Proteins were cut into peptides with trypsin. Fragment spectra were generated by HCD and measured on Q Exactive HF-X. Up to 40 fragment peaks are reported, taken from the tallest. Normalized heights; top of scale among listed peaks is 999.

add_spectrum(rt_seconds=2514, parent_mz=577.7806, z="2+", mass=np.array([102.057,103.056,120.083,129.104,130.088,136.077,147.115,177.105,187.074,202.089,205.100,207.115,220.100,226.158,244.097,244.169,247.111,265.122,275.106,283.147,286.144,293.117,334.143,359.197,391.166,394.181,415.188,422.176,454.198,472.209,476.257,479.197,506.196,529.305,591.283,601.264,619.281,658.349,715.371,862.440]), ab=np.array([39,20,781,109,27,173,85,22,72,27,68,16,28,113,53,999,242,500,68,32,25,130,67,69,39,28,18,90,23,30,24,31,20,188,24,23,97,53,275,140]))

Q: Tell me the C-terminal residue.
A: That is lysine (K).

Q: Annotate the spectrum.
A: 147.115 = y1+ | 244.169 = y2+ | 359.197 = y3+ | 529.305 = y5+ | 658.349 = y6+ | 715.371 = y7+ | 862.440 = y8+ | 293.117 = b2+ | 129.104 = y1-H2O+ | 130.088 = y1-NH3+ | 226.158 = y2-H2O+ | 275.106 = b2-H2O+ | 422.176 = b3-H2O+ | 479.197 = b4-H2O+ | 102.057 = a1+ | 265.122 = a2+ | 177.105 = int. FG-CO | 187.074 = int. GE | 205.100 = int. FG | 244.097 = int. GEG | 286.144 = int. GID | 334.143 = int. FGE | 391.166 = int. FGEG | 415.188 = int. EGID | 120.083 = immonium F | 136.077 = immonium Y

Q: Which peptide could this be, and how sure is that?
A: EYFGEGIDPK
ID confidence: 99%

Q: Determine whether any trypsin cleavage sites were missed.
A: Count: 0.